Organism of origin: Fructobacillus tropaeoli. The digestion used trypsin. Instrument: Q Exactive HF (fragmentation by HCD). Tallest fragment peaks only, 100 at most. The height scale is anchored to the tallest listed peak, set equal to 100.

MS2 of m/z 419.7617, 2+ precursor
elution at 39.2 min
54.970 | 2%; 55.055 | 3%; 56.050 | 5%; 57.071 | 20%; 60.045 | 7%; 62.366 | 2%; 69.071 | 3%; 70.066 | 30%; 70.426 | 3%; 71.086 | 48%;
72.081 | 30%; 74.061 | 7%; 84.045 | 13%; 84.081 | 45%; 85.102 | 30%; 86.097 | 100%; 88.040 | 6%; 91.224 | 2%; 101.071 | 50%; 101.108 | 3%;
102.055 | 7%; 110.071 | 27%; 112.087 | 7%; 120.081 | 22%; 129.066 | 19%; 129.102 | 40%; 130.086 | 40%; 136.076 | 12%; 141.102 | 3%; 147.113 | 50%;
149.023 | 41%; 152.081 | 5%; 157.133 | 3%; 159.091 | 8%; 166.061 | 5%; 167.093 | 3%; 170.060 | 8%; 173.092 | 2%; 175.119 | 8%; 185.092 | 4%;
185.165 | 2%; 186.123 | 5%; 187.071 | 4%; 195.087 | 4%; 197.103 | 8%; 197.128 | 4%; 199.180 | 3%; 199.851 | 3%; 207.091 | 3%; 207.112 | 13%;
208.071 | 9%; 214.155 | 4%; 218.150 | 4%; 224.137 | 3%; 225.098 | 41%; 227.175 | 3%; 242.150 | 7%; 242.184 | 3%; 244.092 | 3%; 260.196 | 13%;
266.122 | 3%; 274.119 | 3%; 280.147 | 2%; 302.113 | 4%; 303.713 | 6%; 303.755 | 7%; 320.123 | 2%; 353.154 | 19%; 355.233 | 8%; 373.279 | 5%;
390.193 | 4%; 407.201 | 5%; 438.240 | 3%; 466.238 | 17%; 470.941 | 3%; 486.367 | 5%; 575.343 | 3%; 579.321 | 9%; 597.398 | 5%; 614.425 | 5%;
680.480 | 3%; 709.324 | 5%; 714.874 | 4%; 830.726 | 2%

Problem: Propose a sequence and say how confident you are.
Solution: SHQLLLK, 99%

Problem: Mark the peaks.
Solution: {"86.10": "imm. L/I", "147.11": "y1", "101.07": "imm. Q", "84.08": "imm. K-NH3", "225.10": "b2", "130.09": "y1-NH3", "129.10": "y1-H2O", "110.07": "imm. H", "353.15": "b3", "466.24": "b4", "260.20": "y2", "84.05": "imm. Q-NH3", "579.32": "b5", "197.10": "a2", "355.23": "int. QLL", "60.05": "a1", "614.43": "y5", "373.28": "y3", "597.40": "y5-NH3", "486.37": "y4", "207.09": "b2-H2O", "101.11": "imm. K", "242.18": "y2-H2O"}

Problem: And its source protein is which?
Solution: Proline--tRNA ligase (proS, A0ABM9MRV8), residues 22 to 28.

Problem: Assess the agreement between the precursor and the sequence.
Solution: Taking 419.7609 as the calculated m/z, the error equals +1.9 ppm.

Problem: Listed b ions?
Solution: b2, b3, b4 and b5.

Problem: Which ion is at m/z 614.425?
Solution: The annotation at m/z 614.425 is y5, which stands for the last 5 residues (QLLLK), charge 1+.